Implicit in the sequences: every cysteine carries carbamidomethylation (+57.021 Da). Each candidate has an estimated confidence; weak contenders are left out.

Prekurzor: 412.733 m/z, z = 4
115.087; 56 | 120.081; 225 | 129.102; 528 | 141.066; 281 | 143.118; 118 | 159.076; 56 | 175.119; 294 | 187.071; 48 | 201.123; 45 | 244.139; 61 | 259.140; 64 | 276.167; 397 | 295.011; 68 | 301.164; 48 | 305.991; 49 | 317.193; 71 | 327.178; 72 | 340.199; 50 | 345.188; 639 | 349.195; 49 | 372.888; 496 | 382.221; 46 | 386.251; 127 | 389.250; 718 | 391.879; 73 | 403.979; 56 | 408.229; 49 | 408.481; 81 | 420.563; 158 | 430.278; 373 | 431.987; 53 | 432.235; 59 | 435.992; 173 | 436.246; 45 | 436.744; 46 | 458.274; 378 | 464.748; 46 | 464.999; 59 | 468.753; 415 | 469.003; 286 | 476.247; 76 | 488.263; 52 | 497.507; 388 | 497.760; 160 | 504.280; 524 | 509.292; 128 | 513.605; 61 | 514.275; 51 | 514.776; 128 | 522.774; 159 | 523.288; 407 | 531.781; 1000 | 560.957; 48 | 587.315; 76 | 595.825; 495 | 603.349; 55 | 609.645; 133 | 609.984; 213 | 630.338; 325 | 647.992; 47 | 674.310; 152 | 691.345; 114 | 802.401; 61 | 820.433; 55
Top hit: RSTLKSRSEVDLTR
P(correct): 99%
Modifications: none
Molecular formula: C67H122N24O24
Share of listed intensity explained: 57%
Bond coverage: 10 of 13
Protein match: GMP reductase 2 (GMPR2, Q9P2T1)
Residues: 21-34
Taxon: Homo sapiens
Order taken from the database: R1-S2, R7-E9
Matched peaks:
y1: 175.119
y2: 276.167
y3: 389.250
y4: 504.280
y5: 603.349
y8^2+: 488.263
y9^2+: 531.781
y10^2+: 595.825
b2: 244.139
b3: 345.188
b4: 458.274
b9^2+: 523.288
b9^3+: 349.195
b10^3+: 382.221
b11^2+: 630.338
b11^3+: 420.563
y2-NH3: 259.140
y7-NH3: 802.401
y9-H2O^2+: 522.774
y10-NH3^2+: 587.315
b3-H2O: 327.178
b9-NH3^2+: 514.776
a3: 317.193
a4: 430.278
prec-H2O^4+: 408.229
prec-NH3^4+: 408.481

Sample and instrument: The sample analysed here came from Homo sapiens. Cleavage enzyme: trypsin. These are HCD spectra.